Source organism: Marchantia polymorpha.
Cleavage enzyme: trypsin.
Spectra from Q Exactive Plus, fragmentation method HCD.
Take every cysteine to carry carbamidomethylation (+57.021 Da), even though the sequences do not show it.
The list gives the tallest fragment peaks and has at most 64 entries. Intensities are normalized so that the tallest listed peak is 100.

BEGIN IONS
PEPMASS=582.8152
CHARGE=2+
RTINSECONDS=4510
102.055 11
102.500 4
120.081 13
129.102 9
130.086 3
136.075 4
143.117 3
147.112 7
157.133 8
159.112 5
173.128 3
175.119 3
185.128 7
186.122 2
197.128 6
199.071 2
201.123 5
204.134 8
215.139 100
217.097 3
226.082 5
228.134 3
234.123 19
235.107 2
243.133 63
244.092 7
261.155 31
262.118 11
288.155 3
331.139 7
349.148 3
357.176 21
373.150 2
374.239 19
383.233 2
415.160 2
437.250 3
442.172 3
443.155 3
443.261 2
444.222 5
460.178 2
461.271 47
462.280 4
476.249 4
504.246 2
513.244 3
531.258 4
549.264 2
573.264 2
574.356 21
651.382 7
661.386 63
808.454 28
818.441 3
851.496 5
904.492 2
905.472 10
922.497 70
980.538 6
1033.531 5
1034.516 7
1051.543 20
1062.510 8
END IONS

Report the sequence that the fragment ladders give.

The uncharged mass of the precursor at m/z 582.8152 (2+) is 1163.616 Da.

Series: y; read from: C-terminus; start: water plus a proton (19.018):
y1 147.112: +128.094 = K
y2 204.134: +57.022 = G
y3 261.155: +57.021 = G
y4 374.239: +113.084 = L/I
y5 461.271: +87.032 = S
y6 574.356: +113.085 = L/I
y7 661.386: +87.030 = S
y8 808.454: +147.068 = F
y9 922.497: +114.043 = N
y10 1051.543: +129.046 = E
Mass difference, last y ion to MH+: 113.08 = L/I

b series, read from the N-terminus, starting from a proton (1.007):
b2 243.133: +242.126 = tentatively E + L/I, or K + N, order unknown
b3 357.176: +114.043 = N
b4 504.246: +147.070 = F

The matching peptide is LENFSISLGGK; 1163.619 Da is its calculated mass. The ladders do not distinguish L from I.

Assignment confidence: near certain, 99%
Assignments:
ion	m/z
a2	215.139
y9	922.497
b2	243.133
y7	661.386
y5	461.271
y3	261.155
y8	808.454
b3	357.176
y6	574.356
y10	1051.543
y4	374.239
NF-CO internal	234.123
imm. F	120.081
NF internal	262.118
imm. E	102.055
y9-NH3	905.472
y1-H2O	129.102
y2	204.134
y10-NH3	1034.516
EN internal	244.092
NFS-H2O internal	331.139
y1	147.112
y10-H2O	1033.531
SI internal	201.123
EN-H2O internal	226.082
a4	476.249
NFS internal	349.148
FS-H2O internal	217.097
LGG internal	228.134
y1-NH3	130.086
SI-CO internal	173.128
SIS internal	288.155
b4	504.246
y2-H2O	186.122
b5-H2O	573.264
FS internal	235.107
y5-H2O	443.261